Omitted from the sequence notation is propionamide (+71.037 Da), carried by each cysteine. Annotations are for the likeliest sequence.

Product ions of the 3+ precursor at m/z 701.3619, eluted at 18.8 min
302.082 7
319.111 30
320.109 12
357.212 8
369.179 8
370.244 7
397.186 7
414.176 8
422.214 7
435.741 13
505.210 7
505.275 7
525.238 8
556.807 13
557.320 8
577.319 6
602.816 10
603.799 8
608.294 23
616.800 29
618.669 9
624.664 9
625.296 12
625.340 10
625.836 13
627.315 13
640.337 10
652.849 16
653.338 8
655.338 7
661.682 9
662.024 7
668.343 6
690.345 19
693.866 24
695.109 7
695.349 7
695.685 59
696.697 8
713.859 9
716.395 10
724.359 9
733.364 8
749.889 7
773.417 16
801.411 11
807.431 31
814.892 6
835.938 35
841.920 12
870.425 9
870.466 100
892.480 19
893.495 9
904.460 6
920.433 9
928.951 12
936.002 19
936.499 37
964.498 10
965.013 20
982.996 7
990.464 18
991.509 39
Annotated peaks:
mz,ion
716.395,y7
773.417,y8 +G
870.466,y9 +P
435.741,y9²⁺
556.807,y10²⁺ +K(+114.04)
625.340,y11²⁺ +H
693.866,y12²⁺ +H
807.431,y14²⁺ +NI
835.938,y15²⁺ +G
892.480,y16²⁺ +L
936.002,y17²⁺ +S
964.498,y18²⁺ +G
319.111,b3 +CGS
990.464,b9
616.800,b10²⁺ +K(+114.04)
814.892,b15²⁺
928.951,b17²⁺ +VE
357.212,y3-H2O
414.176,b4-H2O
608.294,b10-NH3²⁺
920.433,b17-NH3²⁺
695.349,p-H2O³⁺
695.685,p-NH3³⁺
397.186,int PGGGQ
422.214,int GNIH
625.836,y11²⁺ iso1
936.499,y17²⁺ iso1
Interpretation: CGSLGNIHHK(+114.04)PGGGQVEVK [strong, 90%]
Modified residues: a diglycine remnant of ubiquitin on K10 | Molecular formula: C88H144N30O28S | Intensity explained: 61% | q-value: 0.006 | Protein's organism: Homo sapiens | Residues whose order the peaks leave open: N6-I7, G13-Q15, V16-E17, V18-K19

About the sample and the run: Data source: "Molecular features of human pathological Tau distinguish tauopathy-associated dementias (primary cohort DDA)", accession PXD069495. Sample organism: Homo sapiens. Recorded for this sample: material: cerebral cortex; clinical group: Alzheimer disease; extract: sarkosyl-insoluble fraction. Protease used: trypsin. Instrument = timsTOF Pro.